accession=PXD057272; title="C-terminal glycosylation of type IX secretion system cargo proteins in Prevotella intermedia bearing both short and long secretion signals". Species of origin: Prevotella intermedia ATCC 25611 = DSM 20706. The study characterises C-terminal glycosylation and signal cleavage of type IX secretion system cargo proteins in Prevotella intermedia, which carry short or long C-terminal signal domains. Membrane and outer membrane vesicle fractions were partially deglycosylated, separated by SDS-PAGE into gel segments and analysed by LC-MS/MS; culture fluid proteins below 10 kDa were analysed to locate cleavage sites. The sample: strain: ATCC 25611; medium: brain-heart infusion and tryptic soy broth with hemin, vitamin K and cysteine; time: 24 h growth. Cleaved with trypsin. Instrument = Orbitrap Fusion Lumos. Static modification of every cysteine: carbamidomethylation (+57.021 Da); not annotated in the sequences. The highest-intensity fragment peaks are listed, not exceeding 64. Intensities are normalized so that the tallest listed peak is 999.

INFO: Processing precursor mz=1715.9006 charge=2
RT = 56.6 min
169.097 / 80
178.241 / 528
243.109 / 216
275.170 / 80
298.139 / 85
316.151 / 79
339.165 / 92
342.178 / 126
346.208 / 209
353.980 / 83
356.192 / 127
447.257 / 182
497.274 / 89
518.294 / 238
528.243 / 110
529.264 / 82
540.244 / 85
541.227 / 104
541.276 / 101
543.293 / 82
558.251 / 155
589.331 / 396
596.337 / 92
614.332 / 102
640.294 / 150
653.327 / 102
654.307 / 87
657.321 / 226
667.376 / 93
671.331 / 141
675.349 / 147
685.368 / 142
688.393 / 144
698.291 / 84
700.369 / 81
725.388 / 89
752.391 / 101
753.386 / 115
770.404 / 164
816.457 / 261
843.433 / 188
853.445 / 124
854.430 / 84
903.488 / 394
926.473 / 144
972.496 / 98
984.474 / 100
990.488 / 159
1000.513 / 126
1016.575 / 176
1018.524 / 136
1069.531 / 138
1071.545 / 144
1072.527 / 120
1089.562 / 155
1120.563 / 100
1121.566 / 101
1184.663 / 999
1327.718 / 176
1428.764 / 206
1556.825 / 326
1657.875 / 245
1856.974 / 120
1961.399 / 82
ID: VSEVNQITFAAPAFVQATGATE[Methyl]PALSGAVAATAAGK (90%)
Formula: C152H244N40O50
Monoisotopic mass: 3429.7780 Da
Mass error: +2.5 ppm
Explained intensity: 67%
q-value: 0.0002
Observed mass: 3429.787 Da
Stretches of unproven order: V1-E3, V4-N5, T8-F9, A11-V15, Q16-A17, G19-A20, P23-A24, G27-A28, A34-K36
Fragment assignments:
275.17 → y3+
346.21 → y4+
447.26 → y5+
518.29 → y6+
589.33 → y7+
688.39 → y8+
816.46 → y10+
903.49 → y11+
1016.58 → y12+
1184.66 → y14+
1327.72 → y15+
1428.76 → y16+
1556.83 → y18+
1657.88 → y19+
1856.97 → y21+
316.15 → b3+
529.26 → b5+
657.32 → b6+
770.40 → b7+
1018.52 → b9+
1089.56 → b10+
169.10 → b2-H2O+
298.14 → b3-H2O+
640.29 → b6-NH3+
752.39 → b7-H2O+
753.39 → b7-NH3+
853.45 → b8-H2O+
854.43 → b8-NH3+
1000.51 → b9-H2O+
1071.55 → b10-H2O+
1072.53 → b10-NH3+
243.11 → int NQ
342.18 → int VNQ
356.19 → int NQI
497.27 → int PALSGA
543.29 → int PAFVQ
614.33 → int PAFVQA